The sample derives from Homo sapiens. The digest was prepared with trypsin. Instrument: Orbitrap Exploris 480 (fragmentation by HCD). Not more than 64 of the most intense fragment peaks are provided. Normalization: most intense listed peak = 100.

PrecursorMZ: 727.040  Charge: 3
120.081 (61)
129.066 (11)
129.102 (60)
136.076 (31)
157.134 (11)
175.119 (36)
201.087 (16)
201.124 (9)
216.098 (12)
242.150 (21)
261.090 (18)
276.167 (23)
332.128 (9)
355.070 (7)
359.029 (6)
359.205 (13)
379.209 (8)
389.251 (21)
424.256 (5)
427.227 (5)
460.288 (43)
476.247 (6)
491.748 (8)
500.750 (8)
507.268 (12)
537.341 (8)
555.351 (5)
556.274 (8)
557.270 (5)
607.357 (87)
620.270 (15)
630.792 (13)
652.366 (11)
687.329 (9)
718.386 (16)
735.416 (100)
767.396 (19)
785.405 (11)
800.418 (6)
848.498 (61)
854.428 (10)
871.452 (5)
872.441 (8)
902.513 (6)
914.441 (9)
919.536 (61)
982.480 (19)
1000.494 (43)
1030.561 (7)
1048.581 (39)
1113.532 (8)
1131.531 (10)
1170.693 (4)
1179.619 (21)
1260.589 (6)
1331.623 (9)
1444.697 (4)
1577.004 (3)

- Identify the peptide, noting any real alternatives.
  EALKLDDSQMEALQFALTR
Probability: 0.99

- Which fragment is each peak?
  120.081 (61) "imm(F)"
129.066 (11) "?"
129.102 (60) "?"
136.076 (31) "?"
157.134 (11) "?"
175.119 (36) "y1"
201.087 (16) "b2"
201.124 (9) "?"
216.098 (12) "int SQ"
242.150 (21) "int LQ"
261.090 (18) "int ME"
276.167 (23) "y2"
332.128 (9) "int MEA"
355.070 (7) "?"
359.029 (6) "?"
359.205 (13) "y6-H2O++"
379.209 (8) "?"
389.251 (21) "y3"
424.256 (5) "b4-H2O"
427.227 (5) "?"
460.288 (43) "y4"
476.247 (6) "?"
491.748 (8) "b9-H2O++"
500.750 (8) "b9++"
507.268 (12) "?"
537.341 (8) "b5-H2O"
555.351 (5) "b5"
556.274 (8) "?"
557.270 (5) "b10-H2O++"
607.357 (87) "y5"
620.270 (15) "?"
630.792 (13) "b11++"
652.366 (11) "b6-H2O"
687.329 (9) "?"
718.386 (16) "y6-NH3"
735.416 (100) "y6"
767.396 (19) "b7-H2O"
785.405 (11) "b7"
800.418 (6) "?"
848.498 (61) "y7"
854.428 (10) "b8-H2O"
871.452 (5) "?"
872.441 (8) "b8"
902.513 (6) "y8-NH3"
914.441 (9) "?"
919.536 (61) "y8"
982.480 (19) "b9-H2O"
1000.494 (43) "b9"
1030.561 (7) "y9-H2O"
1048.581 (39) "y9"
1113.532 (8) "b10-H2O"
1131.531 (10) "b10"
1170.693 (4) "?"
1179.619 (21) "y10"
1260.589 (6) "b11"
1331.623 (9) "b12"
1444.697 (4) "b13"
1577.004 (3) "?"

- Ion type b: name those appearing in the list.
  b2, b5, b7, b8, b9, b10, b11, b12 and b13.